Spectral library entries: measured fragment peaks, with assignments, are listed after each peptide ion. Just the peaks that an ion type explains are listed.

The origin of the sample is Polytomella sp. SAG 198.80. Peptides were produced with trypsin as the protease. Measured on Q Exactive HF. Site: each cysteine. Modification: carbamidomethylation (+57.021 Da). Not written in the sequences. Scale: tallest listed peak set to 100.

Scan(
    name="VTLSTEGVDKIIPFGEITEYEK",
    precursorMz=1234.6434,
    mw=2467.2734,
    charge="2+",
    msms=[
    (258.144,1,"y(2)-18"),
    (296.196,1,"b(3)-18"),
    (431.193,4,"int(PFGE)"),
    (439.217,4,"y(3)"),
    (544.278,2,"int(PFGEI)"),
    (550.251,1,"y(4)-18"),
    (568.264,3,"y(4)"),
    (631.320,1,"b(6)"),
    (669.309,11,"y(5)"),
    (688.349,2,"b(7)"),
    (769.401,3,"b(8)-18"),
    (782.389,5,"y(6)"),
    (787.406,2,"b(8)"),
    (902.446,2,"b(9)"),
    (968.456,8,"y(8)"),
    (1115.534,3,"y(9)"),
    (1125.611,8,"b(11)-18"),
    (1143.624,30,"b(11)"),
    (1194.566,7,"y(10)-18"),
    (1212.574,100,"y(10)"),
    (1256.705,38,"b(12)"),
    (1325.657,26,"y(11)"),
    (1438.735,13,"y(12)"),
    (1566.828,10,"y(13)"),
    (1681.848,21,"y(14)"),
    (1837.938,13,"y(16)")
]
)
Probability: 99%

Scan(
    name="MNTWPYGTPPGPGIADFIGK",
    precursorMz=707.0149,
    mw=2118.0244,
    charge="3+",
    msms=[
    (120.081,9,"Imm-F"),
    (129.102,6,"y(1)-18"),
    (136.076,8,"Imm-Y"),
    (204.134,10,"y(2)"),
    (246.090,6,"b(2)"),
    (318.145,5,"int(PYG)"),
    (347.136,10,"b(3)"),
    (459.256,6,"y(9)^2+"),
    (464.286,13,"y(4)"),
    (536.292,21,"y(11)^2+"),
    (584.822,95,"y(12)^2+"),
    (650.345,21,"y(6)"),
    (820.445,18,"y(8)"),
    (917.504,25,"y(9)"),
    (974.519,51,"y(10)"),
    (1071.584,100,"y(11)"),
    (1168.629,63,"y(12)")
]
)
Probability: 99%

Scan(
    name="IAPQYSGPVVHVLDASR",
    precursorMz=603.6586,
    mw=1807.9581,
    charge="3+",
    msms=[
    (136.075,22,"Imm-Y"),
    (175.118,12,"y(1)"),
    (333.189,10,"y(3)"),
    (399.215,14,"y(7)^2+"),
    (448.213,8,"y(4)"),
    (542.286,10,"y(15)^3+"),
    (546.808,12,"y(10)^2+"),
    (561.297,55,"y(5)"),
    (575.319,19,"y(11)^2+"),
    (618.835,33,"y(12)^2+"),
    (660.366,72,"y(6)"),
    (700.368,51,"y(13)^2+"),
    (755.889,17,"y(14)-17^2+"),
    (797.428,100,"y(7)"),
    (895.456,53,"b(9)-18")
]
)
Probability: 99%

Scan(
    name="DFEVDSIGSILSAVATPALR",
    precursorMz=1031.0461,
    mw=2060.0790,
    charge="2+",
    msms=[
    (235.107,3,"a(2)"),
    (263.102,3,"b(2)"),
    (392.144,7,"b(3)"),
    (439.265,2,"y(4)-17"),
    (456.292,8,"y(4)"),
    (491.210,3,"b(4)"),
    (557.338,4,"y(5)"),
    (606.240,1,"b(5)"),
    (628.373,9,"y(6)"),
    (675.259,2,"b(6)-18"),
    (693.262,2,"b(6)"),
    (727.436,7,"y(7)"),
    (788.337,3,"b(7)-18"),
    (798.477,6,"y(8)"),
    (885.514,18,"y(9)"),
    (998.595,35,"y(10)"),
    (1111.676,10,"y(11)"),
    (1198.697,17,"y(12)"),
    (1237.725,7,"y(13)-18"),
    (1255.735,100,"y(13)"),
    (1368.811,6,"y(14)"),
    (1455.838,9,"y(15)"),
    (1570.841,37,"y(16)")
]
)
Probability: 99%

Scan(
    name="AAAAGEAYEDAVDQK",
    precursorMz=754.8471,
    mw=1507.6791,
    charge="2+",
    msms=[
    (129.102,14,"y(1)-18"),
    (136.076,11,"Imm-Y"),
    (147.113,8,"y(1)"),
    (186.124,9,"a(3)"),
    (214.118,27,"b(3)"),
    (390.198,24,"y(3)"),
    (489.268,10,"y(4)"),
    (560.301,17,"y(5)"),
    (675.319,22,"y(6)"),
    (804.364,24,"y(7)"),
    (967.432,84,"y(8)"),
    (1038.473,59,"y(9)"),
    (1224.523,100,"y(11)"),
    (1295.550,74,"y(12)")
]
)
Probability: 99%

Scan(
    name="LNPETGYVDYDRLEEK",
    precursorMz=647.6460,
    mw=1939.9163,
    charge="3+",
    msms=[
    (129.102,5,"y(1)-18"),
    (199.108,8,"int(PE-28)"),
    (211.107,4,"b(2)-17"),
    (227.102,8,"int(PE)"),
    (228.134,7,"b(2)"),
    (258.144,5,"y(2)-18"),
    (387.187,4,"y(3)-18"),
    (395.203,4,"y(6)^2+"),
    (476.741,6,"y(7)^2+"),
    (548.235,5,"int(PETGY)"),
    (583.784,7,"y(9)^2+"),
    (665.323,8,"y(10)^2+"),
    (674.384,12,"y(5)"),
    (693.828,17,"y(11)^2+"),
    (744.353,41,"y(12)^2+"),
    (789.412,6,"y(6)"),
    (799.866,13,"y(13)-18^2+"),
    (808.869,13,"y(13)^2+"),
    (824.371,7,"b(14)-18^2+"),
    (848.394,4,"y(14)-18^2+"),
    (857.401,30,"y(14)^2+"),
    (952.471,44,"y(7)"),
    (1049.483,16,"y(8)-18"),
    (1067.499,100,"y(8)"),
    (1166.566,73,"y(9)"),
    (1329.631,28,"y(10)"),
    (1386.641,42,"y(11)"),
    (1487.702,95,"y(12)")
]
)
Probability: 99%